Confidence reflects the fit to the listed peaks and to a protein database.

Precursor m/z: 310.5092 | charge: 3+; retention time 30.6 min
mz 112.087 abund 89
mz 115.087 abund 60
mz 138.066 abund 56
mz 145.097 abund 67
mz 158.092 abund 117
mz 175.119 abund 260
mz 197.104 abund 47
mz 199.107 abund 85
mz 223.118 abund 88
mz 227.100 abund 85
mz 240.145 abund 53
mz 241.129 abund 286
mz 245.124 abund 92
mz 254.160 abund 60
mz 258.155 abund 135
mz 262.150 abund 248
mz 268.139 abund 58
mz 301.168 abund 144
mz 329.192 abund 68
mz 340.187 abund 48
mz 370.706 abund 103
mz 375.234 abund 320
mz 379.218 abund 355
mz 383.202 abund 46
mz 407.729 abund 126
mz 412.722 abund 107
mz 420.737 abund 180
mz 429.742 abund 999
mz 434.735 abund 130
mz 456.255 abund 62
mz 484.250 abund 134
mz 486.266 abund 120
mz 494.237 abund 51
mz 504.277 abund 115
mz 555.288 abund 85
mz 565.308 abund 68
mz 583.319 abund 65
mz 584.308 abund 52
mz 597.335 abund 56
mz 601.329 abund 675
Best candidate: ATRPELSR
Confidence: secure
Not ruled out: none found
Calculated monoisotopic mass: 928.5090 Da; From protein: G protein-coupled receptor kinase 6 (GRK6, P43250); Position in protein: 72-79; Measured neutral mass: 928.506 Da; Residues the ladder does not order: none
Annotation: imm R-NH3 at 112.087, a2+ at 145.097, y1-NH3+ at 158.092, y1+ at 175.119, int PE-CO at 199.107, int PE at 227.100, int TR-H2O at 240.145, y2-NH3+ at 245.124, int RP at 254.160, int TR at 258.155, y2+ at 262.150, y5++ at 301.168, b3+ at 329.192, int PEL at 340.187, y6-NH3++ at 370.706, y3+ at 375.234, y6++ at 379.218, int RPE at 383.202, y7-H2O++ at 420.737, y7++ at 429.742, int TRPE at 484.250, y4-H2O+ at 486.266, y4+ at 504.277, b5+ at 555.288, y5-H2O+ at 583.319, y5-NH3+ at 584.308, y5+ at 601.329

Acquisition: Derived from Homo sapiens. The data were collected using HCD fragmentation.